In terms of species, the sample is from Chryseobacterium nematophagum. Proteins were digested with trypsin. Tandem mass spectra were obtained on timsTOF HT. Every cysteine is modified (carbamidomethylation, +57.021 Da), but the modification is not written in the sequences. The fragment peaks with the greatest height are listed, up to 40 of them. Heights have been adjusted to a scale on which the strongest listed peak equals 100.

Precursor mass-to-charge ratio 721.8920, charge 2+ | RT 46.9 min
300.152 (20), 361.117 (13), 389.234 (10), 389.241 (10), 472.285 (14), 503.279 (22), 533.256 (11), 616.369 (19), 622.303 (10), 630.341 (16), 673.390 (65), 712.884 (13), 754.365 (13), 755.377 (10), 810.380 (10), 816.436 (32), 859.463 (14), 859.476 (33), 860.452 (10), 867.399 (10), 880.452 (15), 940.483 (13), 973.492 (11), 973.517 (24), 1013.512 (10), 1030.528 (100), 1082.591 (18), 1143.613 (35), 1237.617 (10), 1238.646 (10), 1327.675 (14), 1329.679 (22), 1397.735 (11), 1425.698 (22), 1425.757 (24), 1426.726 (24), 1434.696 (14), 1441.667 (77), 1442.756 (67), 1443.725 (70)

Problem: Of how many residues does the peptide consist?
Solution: Residue count: 13.

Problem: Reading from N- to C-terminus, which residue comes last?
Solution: The residue is lysine (K).

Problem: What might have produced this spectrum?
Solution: LGEIGNWGLNIEK
P(correct): 99%
Other candidates: -

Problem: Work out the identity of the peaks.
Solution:
300.15,b3
389.24,y3
503.28,y4
616.37,y5
673.39,y6
712.88,parent-18^2
810.38,b8-17
859.46,y7
940.48,b9
973.52,y8
1013.51,y9-17
1030.53,y9
1143.61,y10
1329.68,y12
1442.76,parent

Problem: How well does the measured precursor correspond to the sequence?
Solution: That is an error of +8.9 ppm, since the calculated m/z is 721.8855.

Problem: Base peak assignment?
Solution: The signal at m/z 1030.528 corresponds to y9, namely the last 9 residues (GNWGLNIEK), charge 1+.